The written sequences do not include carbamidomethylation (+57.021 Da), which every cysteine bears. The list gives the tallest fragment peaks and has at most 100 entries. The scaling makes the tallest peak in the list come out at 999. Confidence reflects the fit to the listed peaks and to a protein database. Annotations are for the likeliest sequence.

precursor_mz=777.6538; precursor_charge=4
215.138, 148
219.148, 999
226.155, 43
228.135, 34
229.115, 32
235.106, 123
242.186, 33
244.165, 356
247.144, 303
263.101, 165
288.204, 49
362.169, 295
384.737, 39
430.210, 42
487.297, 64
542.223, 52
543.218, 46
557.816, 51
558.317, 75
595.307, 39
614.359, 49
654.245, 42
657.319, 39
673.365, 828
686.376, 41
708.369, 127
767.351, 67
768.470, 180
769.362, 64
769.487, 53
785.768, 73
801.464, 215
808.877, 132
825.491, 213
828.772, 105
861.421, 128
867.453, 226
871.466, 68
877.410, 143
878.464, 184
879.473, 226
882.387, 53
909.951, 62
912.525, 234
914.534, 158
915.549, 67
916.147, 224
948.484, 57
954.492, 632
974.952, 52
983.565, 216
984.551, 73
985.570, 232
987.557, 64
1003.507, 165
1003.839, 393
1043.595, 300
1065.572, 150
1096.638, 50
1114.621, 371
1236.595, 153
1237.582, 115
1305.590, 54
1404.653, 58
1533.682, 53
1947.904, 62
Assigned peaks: 215.138 int. TI; 219.148 a2+; 226.155 y2-H2O+; 235.106 int. FD-CO; 242.186 int. LK; 244.165 y2+; 247.144 b2+; 263.101 int. FD; 362.169 b3+; 430.210 int. PAFN; 557.816 y10++; 614.359 y11++; 673.365 y6+; 767.351 b13-H2O++; 785.768 y21+++; 801.464 y7+; 828.772 y22+++; 871.466 y16-NH3++; 914.534 y8+; 916.147 y24+++; 954.492 y25+++; 1003.507 y26+++; 1003.839 y26+++ isotope; 1043.595 y9+; 1114.621 y10+
Top candidate: VFDFDETIRPETTVETLAELKPAFNPK (90%)
Chemical formula: C142H219N33O45; Theoretical neutral mass: 3106.5863 Da; Backbone bonds with an ion: 12 of 26; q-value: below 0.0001; Protein's organism: Pseudomonas aeruginosa; Stretches of unproven order: F4-D5, T7-T16, P22-N25, P26-K27

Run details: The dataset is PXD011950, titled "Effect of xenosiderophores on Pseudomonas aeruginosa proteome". The biological material was derived from Pseudomonas aeruginosa PAO1. The study asks how Pseudomonas aeruginosa changes its proteome when it senses siderophores made by other microbes (xenosiderophores). PAO1 was grown under iron starvation with or without different xenosiderophores, and cell lysates were analysed by shotgun proteomics in biological triplicates. The sample: strain: PAO1; material: cell lysate; medium: iron-starvation medium. Proteolysis was carried out with trypsin. The instrument in this experiment was Q Exactive.